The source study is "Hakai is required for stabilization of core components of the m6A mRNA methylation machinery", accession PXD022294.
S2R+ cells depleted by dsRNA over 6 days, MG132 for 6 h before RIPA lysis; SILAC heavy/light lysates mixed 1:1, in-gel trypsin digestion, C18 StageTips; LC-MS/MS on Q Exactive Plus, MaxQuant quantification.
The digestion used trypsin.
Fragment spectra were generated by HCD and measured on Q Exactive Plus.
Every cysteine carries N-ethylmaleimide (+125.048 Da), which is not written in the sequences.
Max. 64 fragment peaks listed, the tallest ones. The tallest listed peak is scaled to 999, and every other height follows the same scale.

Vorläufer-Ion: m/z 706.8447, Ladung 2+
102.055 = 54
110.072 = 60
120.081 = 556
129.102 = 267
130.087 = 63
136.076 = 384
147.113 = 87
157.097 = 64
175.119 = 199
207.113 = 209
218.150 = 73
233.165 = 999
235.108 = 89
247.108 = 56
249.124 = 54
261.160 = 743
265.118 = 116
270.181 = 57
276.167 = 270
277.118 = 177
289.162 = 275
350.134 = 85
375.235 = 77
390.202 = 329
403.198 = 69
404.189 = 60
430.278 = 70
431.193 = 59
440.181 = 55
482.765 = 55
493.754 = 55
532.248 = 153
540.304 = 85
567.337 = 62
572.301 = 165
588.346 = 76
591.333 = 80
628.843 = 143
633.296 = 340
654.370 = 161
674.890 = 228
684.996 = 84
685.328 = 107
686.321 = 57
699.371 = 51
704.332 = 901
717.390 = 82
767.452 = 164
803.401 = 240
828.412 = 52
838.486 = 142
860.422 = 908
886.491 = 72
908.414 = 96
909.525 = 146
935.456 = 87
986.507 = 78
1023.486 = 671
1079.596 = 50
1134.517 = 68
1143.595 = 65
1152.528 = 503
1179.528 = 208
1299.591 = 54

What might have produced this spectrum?
LFEYGVATQDNR
Confidence: almost certain, 99%
Alternative assignments: none

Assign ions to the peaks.
102.055 [imm E]; 120.081 [imm F]; 129.102 [internal GV-CO]; 136.076 [imm Y]; 157.097 [internal GV]; 175.119 [y1]; 233.165 [a2]; 249.124 [internal FE-CO]; 261.160 [b2]; 277.118 [internal FE]; 289.162 [y2]; 350.134 [internal EYG]; 390.202 [b3]; 404.189 [y3]; 440.181 [internal FEY]; 532.248 [y4]; 633.296 [y5]; 686.321 [y6-H2O]; 704.332 [y6]; 803.401 [y7]; 860.422 [y8]; 1023.486 [y9]; 1134.517 [y10-H2O]; 1152.528 [y10]; 1299.591 [y11]